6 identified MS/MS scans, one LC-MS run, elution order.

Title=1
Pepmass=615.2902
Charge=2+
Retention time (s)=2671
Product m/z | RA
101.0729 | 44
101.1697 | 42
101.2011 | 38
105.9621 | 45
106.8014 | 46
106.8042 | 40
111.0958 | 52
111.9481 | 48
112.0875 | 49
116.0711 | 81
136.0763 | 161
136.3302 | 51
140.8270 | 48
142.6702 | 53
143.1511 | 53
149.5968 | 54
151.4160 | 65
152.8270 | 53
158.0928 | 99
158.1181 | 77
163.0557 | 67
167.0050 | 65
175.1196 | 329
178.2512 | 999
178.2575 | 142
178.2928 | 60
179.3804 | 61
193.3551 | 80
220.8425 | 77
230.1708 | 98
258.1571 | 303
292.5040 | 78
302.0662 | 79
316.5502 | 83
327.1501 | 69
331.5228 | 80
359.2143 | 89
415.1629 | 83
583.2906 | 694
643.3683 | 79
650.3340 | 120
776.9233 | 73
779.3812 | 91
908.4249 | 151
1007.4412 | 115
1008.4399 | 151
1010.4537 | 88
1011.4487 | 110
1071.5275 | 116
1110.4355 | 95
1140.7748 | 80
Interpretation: (+229.16)-EYQEEM(+15.99)R
Assignment confidence: 0.98
Neutral mass: 1228.566 Da
Peak annotations:
583.2906: precursor-CH4SO++
175.1196: y1
258.1571: y2-CH4SO
136.0763: imm. Y
908.4249: b5
650.3340: b3
158.0928: y1-NH3
230.1708: whole tag
779.3812: b4
359.2143: b1
112.0875: imm. R-NH3
101.0729: imm. Q

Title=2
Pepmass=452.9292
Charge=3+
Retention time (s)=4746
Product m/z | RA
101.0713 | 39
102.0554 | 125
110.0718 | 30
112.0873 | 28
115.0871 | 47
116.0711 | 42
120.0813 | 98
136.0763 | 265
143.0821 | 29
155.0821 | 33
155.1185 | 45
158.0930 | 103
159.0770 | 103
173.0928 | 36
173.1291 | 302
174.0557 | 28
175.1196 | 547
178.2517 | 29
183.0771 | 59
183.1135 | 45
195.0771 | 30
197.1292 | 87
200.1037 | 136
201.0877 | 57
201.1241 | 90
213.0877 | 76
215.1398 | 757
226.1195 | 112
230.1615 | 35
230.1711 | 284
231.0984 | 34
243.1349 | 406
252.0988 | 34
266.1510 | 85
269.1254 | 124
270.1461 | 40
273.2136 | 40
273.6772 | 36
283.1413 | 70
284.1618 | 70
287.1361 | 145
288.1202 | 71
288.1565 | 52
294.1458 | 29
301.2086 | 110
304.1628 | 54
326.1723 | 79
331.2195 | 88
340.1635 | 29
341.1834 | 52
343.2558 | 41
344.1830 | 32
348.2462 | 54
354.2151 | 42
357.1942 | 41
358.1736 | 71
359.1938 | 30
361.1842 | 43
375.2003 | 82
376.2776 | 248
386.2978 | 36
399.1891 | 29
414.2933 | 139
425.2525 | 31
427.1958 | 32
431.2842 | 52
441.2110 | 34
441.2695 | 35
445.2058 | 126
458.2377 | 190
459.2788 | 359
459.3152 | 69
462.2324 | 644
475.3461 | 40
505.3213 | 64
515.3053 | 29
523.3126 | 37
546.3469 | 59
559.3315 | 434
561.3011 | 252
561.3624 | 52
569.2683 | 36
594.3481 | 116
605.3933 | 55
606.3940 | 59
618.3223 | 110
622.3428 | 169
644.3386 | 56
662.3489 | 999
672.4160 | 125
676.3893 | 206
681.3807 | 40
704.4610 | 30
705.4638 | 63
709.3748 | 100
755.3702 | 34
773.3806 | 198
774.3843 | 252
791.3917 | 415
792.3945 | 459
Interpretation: (+229.16)-ITDIVQPGER
Assignment confidence: 0.90
Neutral mass: 1355.766 Da
Peak annotations:
175.1196: y1
559.3315: b3
230.1711: whole tag
458.2377: y4
287.1361: y2-NH3
672.4160: b4
102.0554: imm. E
158.0930: y1-NH3
304.1628: y2
361.1842: y3
343.2558: b1
101.0713: imm. Q
569.2683: y5-NH3
441.2110: y4-NH3
112.0873: imm. R-NH3

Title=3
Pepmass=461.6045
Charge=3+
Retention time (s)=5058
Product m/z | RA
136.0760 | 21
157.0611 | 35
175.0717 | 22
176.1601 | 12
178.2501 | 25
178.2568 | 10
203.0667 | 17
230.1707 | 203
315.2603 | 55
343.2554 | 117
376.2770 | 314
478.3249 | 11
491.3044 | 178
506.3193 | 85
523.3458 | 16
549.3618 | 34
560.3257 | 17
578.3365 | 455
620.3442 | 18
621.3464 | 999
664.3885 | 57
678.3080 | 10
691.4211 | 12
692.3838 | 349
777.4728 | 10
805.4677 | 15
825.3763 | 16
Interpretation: (+229.16)-LYDAISDK(+229.16)
Assignment confidence: 0.99
Neutral mass: 1381.792 Da
Peak annotations:
621.3464: b3
578.3365: y3
692.3838: b4
376.2770: y1
230.1707: whole tag
491.3044: y2
343.2554: b1
506.3193: b2
664.3885: a4
315.2603: a1
175.0717: internal SD-CO
136.0760: imm. Y
560.3257: y3-H2O
203.0667: internal SD
805.4677: b5
691.4211: y4
478.3249: a2
777.4728: a5

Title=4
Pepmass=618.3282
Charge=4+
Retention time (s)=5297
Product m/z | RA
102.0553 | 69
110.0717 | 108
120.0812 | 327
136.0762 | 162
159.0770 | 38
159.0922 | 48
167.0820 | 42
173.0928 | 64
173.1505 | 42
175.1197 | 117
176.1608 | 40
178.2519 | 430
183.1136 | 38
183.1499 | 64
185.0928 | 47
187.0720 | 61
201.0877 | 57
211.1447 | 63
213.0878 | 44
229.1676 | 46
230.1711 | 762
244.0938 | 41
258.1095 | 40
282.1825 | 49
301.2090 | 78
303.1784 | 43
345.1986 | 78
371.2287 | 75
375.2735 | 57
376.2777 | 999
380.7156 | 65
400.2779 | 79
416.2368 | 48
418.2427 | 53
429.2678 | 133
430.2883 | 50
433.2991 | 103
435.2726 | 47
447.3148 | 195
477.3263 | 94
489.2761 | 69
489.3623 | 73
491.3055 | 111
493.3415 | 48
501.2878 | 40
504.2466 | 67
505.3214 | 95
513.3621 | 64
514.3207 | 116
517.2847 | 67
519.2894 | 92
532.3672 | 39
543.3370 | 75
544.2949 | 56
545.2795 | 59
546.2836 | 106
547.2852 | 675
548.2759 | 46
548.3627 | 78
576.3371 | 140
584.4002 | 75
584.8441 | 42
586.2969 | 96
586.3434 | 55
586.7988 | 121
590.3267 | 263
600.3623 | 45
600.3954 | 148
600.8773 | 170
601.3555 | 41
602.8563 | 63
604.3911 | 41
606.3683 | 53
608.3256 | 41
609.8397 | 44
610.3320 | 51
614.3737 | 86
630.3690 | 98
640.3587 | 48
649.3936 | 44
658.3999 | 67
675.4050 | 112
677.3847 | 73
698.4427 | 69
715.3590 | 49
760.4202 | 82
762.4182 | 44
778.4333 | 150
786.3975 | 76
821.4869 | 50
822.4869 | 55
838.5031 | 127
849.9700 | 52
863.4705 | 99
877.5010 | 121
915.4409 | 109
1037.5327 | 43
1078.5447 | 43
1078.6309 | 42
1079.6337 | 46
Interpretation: (+229.16)-AQFVADSGADPLAC(+57.02)PHLDK(+229.16)
Assignment confidence: 0.99
Neutral mass: 2469.284 Da
Peak annotations:
376.2777: y1
230.1711: whole tag
120.0812: imm. F
576.3371: b3
429.2678: b2
838.5031: y5
675.4050: b4
491.3055: y2
110.0717: imm. H
301.2090: b1
371.2287: y4++
282.1825: internal PLA
640.3587: y9++
604.3911: y3
244.0938: internal GAD

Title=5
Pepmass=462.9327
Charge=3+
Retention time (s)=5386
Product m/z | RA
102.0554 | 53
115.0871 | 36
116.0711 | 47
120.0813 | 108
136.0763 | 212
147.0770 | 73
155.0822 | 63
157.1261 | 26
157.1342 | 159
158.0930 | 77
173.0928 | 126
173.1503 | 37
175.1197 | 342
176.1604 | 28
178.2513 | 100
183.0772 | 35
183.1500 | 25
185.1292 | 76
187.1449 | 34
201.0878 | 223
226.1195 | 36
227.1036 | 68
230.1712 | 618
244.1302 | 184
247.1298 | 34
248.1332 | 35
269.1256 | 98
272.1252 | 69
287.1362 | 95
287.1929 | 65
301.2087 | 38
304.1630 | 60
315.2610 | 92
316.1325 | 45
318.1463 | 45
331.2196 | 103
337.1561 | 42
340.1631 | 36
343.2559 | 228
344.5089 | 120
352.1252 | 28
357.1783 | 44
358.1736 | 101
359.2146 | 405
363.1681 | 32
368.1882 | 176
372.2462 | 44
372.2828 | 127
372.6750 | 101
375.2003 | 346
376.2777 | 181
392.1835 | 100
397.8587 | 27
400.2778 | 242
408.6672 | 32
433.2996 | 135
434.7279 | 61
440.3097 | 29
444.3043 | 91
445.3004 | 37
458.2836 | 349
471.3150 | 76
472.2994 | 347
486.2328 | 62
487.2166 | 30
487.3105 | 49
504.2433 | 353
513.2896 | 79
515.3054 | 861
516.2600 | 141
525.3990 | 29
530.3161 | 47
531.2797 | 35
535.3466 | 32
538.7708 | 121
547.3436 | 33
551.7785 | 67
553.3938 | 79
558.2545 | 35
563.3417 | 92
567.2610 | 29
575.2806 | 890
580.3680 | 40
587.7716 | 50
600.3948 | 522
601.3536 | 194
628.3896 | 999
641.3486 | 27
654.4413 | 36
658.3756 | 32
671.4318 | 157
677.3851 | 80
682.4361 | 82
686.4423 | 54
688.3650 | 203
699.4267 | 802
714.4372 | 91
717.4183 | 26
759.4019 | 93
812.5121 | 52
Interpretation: (+229.16)-LDGLAIAEAER
Assignment confidence: 0.99
Neutral mass: 1385.776 Da
Peak annotations:
628.3896: b4
575.2806: y5
515.3054: b3
699.4267: b5
230.1712: whole tag
600.3948: a4
504.2433: y4
458.2836: b2
375.2003: y3
175.1197: y1
343.2559: b1
201.0878: internal AE
688.3650: y6
157.1342: internal LA-CO
671.4318: a5
173.0928: internal AE-CO
358.1736: y3-NH3
287.1362: y2-NH3
759.4019: y7
315.2610: a1
158.0930: y1-NH3
185.1292: internal LA
272.1252: internal AEA
486.2328: y4-H2O
304.1630: y2
102.0554: imm. E
812.5121: b6
487.3105: a3
357.1783: internal DGLA
558.2545: y5-NH3
183.0772: internal AE-H2O
487.2166: y4-NH3

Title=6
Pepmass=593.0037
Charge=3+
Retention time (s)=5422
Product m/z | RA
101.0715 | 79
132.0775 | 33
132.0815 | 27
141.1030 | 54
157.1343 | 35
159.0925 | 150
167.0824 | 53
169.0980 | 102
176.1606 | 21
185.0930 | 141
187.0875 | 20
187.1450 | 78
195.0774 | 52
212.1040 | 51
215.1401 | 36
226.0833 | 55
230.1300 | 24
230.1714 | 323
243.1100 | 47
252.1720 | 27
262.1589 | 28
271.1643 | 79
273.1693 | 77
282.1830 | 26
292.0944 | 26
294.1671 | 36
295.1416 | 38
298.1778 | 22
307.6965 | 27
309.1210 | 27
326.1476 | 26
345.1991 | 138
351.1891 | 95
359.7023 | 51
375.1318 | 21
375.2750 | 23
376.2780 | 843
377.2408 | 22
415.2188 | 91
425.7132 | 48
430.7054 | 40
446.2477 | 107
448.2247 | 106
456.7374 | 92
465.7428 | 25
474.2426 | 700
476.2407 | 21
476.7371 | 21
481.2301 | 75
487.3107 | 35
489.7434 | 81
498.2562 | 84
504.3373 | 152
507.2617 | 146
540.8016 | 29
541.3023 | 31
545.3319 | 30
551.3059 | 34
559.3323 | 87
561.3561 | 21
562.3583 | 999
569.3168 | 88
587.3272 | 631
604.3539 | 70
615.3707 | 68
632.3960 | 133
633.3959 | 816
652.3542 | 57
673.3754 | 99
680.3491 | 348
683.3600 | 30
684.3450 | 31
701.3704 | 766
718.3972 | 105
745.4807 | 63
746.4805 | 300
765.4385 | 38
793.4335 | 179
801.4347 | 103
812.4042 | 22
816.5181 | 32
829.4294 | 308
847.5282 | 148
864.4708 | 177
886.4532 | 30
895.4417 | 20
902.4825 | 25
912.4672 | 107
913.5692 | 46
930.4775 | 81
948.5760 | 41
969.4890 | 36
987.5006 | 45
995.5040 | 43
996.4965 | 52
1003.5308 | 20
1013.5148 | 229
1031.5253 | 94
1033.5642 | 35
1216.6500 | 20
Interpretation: (+229.16)-DELNQTTLAWK(+229.16)
Assignment confidence: 0.99
Neutral mass: 1775.989 Da
Peak annotations:
562.3583: y2
376.2780: y1
633.3959: y3
701.3704: b4
474.2426: b2
587.3272: b3
230.1714: whole tag
829.4294: b5
746.4805: y4
1013.5148: b7-H2O
159.0925: imm. W
847.5282: y5
345.1991: b1
446.2477: a2
912.4672: b6-H2O
801.4347: a5
673.3754: a4
1031.5253: b7
569.3168: b3-H2O
559.3323: a3
930.4775: b6
101.0715: imm. Q
187.1450: internal TL-CO
273.1693: y2-NH3++
243.1100: internal NQ
948.5760: y6
215.1401: internal TL
684.3450: b4-NH3
683.3600: b4-H2O
545.3319: y2-NH3
902.4825: a6
812.4042: b5-NH3
1003.5308: a7

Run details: Sample: Desulfitobacterium hafniense DCB-2. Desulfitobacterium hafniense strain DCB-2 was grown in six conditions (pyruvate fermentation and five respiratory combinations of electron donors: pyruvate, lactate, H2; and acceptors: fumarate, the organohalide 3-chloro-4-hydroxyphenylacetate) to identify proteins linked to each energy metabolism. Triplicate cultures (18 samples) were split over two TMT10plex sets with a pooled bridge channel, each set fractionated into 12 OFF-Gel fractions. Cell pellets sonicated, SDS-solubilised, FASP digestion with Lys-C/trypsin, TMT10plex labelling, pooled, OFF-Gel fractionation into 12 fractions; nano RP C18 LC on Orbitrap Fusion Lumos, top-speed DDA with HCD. Sample details: strain: DCB-2; material: cells; extract: OFF-Gel peptide fraction; fraction: 01. Digestion protease: trypsin. Note that the data were acquired on Orbitrap Fusion Lumos with HCD fragmentation.